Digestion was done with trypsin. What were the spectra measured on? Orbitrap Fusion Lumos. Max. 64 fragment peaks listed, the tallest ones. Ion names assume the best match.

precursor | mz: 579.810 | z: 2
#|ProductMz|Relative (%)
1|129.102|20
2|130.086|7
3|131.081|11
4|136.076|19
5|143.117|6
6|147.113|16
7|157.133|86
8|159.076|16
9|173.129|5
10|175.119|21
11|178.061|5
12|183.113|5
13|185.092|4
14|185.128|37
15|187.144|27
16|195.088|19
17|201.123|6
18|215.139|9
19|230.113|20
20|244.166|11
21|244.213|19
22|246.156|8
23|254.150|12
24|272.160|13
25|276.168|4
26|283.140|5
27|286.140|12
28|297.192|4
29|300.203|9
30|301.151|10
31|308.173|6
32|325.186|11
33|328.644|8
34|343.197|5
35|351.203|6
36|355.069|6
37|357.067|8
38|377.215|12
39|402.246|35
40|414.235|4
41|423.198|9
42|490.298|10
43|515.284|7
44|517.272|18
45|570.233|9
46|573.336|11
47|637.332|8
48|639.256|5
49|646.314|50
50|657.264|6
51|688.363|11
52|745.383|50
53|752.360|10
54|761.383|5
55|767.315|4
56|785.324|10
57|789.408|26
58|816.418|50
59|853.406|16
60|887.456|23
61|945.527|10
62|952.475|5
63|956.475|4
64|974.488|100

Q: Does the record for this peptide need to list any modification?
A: Reportable modification: yes; deamidation on N8.

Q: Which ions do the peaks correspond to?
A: y1 +R = 175.119 | y2 +A = 246.156 | y4 +GV = 402.246 | y5 +N[+0.9840] = 517.272 | y6 +E = 646.314 | y7 +V = 745.383 | y8 +A = 816.418 | y9 +A = 887.456 | y10 +S = 974.488 | b2 +AI = 185.128 | b3 +S = 272.160 | b4 +A = 343.197 | b5 +A = 414.235 | y10-H2O = 956.475 | b3-H2O = 254.150 | b4-H2O = 325.186 | a2 = 157.133 | a3 = 244.166 | internal SA-CO = 131.081 | internal SA = 159.076 | internal IS-CO = 173.129 | internal IS-H2O = 183.113 | internal IS = 201.123 | internal SAA = 230.113

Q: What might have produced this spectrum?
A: AISAAVEN[+0.9840]GVAR
Match confidence: 0.99